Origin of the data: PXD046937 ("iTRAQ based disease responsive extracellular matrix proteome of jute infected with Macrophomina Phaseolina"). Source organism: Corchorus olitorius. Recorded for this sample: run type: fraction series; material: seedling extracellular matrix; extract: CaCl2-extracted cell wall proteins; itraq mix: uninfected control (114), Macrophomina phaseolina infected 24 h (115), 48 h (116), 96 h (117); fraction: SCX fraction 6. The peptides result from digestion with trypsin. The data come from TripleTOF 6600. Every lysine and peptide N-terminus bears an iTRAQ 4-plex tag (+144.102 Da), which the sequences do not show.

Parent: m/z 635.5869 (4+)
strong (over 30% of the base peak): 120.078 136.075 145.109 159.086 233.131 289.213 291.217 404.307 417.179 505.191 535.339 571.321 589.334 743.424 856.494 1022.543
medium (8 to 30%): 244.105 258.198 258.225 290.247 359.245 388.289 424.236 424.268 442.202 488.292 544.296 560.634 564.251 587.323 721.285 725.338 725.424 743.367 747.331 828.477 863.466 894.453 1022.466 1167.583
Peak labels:
136.075: Imm-Y
145.109: intact tag
258.198: b1
291.217: y1
359.245: b2
404.307: y2
488.292: b3
535.339: y3
571.321: b4-H2O
589.334: b4
725.424: b6-H2O
743.424: b6
856.494: b7
1022.543: y7
1167.583: y8-H2O
Candidate sequences: {"LTETPGLINSSPYEDGWMIK": 0.99}
Modifications: only the fixed ones | Elemental formula: C109[13C]6H179N25[15N]2O35S | Theoretical neutral mass: 2538.2920 Da | Taxon: Corchorus olitorius | Neutral mass: 2538.318 Da